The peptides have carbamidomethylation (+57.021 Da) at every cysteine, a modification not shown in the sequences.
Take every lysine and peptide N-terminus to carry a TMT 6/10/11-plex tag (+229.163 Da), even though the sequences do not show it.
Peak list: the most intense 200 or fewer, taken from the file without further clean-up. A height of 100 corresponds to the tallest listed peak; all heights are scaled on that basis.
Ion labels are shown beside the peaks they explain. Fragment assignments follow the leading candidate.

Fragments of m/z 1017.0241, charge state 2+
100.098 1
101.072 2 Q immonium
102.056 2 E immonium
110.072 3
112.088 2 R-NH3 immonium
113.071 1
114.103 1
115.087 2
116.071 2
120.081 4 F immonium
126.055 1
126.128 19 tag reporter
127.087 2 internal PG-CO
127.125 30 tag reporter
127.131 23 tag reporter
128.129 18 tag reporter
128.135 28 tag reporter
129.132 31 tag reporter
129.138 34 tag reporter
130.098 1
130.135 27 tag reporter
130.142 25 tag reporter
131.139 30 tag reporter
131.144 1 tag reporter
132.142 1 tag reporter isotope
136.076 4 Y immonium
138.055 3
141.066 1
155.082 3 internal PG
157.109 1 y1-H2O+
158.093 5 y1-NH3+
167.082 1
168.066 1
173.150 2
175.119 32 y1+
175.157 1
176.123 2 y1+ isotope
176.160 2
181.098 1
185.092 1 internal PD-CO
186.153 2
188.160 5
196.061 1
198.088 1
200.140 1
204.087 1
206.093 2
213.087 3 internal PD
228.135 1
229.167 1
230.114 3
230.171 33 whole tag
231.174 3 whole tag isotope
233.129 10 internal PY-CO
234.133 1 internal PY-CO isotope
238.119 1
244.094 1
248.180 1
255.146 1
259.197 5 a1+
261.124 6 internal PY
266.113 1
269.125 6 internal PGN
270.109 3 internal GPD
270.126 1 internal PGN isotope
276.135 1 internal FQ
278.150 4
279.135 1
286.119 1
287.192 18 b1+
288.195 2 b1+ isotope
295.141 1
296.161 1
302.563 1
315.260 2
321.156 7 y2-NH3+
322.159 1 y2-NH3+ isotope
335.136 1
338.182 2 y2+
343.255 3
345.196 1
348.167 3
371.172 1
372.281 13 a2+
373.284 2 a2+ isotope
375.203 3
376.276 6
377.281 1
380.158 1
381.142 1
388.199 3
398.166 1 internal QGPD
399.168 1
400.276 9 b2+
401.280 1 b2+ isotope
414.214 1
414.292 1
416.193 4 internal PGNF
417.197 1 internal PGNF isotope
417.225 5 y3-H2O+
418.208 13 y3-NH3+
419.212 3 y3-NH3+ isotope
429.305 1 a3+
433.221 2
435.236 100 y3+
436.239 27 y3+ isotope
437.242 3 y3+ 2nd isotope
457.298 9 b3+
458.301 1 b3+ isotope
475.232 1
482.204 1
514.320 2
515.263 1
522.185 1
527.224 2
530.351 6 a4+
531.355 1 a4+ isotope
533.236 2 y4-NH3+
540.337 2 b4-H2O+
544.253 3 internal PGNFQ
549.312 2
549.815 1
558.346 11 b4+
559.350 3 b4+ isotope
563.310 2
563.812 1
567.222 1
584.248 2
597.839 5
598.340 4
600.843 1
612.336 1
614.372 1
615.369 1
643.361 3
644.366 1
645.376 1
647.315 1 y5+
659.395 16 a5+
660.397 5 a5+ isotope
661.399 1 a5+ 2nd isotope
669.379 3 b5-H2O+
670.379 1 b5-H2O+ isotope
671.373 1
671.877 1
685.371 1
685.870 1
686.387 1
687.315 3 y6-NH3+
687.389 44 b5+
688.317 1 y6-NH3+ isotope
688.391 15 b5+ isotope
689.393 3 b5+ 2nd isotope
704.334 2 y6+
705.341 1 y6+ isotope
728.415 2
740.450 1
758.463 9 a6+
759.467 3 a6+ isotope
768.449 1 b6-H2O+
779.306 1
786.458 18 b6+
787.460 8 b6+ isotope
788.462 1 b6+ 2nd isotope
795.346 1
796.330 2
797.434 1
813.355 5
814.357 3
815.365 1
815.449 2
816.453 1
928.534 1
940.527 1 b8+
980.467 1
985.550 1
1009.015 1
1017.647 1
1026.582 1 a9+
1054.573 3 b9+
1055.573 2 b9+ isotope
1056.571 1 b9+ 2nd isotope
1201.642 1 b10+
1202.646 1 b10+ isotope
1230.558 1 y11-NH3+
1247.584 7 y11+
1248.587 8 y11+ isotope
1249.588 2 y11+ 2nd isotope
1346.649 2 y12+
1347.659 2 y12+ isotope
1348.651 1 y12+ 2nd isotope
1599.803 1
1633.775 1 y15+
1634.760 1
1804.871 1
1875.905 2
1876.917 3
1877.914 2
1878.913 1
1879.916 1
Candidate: GLGTEVPGNFQGPDPYR [99%]
Elemental formula: C88[13C]4H138N23[15N]O28
Monoisotopic mass: 2032.0217 Da
Matched intensity: 84%
Bond coverage: 14 of 16
Taxon: Mus musculus
Order not shown by the fragments: P7-G8, P13-D14

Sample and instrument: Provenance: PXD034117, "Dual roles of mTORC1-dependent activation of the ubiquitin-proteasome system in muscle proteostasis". The sample comes from Mus musculus. Recorded for this sample: material: skeletal muscle. The enzyme used for digestion was trypsin. Measurements were performed with Q Exactive HF as the instrument.